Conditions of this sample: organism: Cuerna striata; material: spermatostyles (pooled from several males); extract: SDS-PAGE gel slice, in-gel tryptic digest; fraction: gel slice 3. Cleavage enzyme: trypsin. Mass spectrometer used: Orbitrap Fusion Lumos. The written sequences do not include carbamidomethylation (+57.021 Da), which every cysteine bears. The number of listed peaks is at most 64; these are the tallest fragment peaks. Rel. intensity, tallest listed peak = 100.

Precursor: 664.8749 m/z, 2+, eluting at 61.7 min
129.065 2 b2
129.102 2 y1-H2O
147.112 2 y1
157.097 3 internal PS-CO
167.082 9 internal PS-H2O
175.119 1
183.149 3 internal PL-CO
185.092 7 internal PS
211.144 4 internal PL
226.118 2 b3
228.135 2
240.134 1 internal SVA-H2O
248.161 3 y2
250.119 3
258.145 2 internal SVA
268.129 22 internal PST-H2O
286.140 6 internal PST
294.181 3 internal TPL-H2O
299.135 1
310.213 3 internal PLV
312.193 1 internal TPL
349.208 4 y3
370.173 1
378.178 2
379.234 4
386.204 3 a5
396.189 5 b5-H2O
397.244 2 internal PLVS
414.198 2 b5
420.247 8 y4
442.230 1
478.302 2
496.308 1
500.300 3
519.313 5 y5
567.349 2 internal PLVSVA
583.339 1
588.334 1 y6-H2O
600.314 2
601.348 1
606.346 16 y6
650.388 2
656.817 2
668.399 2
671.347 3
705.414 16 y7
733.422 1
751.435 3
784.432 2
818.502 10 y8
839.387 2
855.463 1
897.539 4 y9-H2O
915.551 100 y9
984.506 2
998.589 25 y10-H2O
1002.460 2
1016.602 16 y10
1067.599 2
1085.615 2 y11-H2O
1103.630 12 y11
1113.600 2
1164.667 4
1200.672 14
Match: GAPSTPLVSVATTK
Certainty: 0.99
Chemical formula: C58H101N15O20; Theoretical neutral mass: 1327.7347 Da; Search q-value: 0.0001; From protein: Aldehyde dehydrogenase domain-containing protein (g.31465, A0A1B6F4B8); Order taken from the database: G1-A2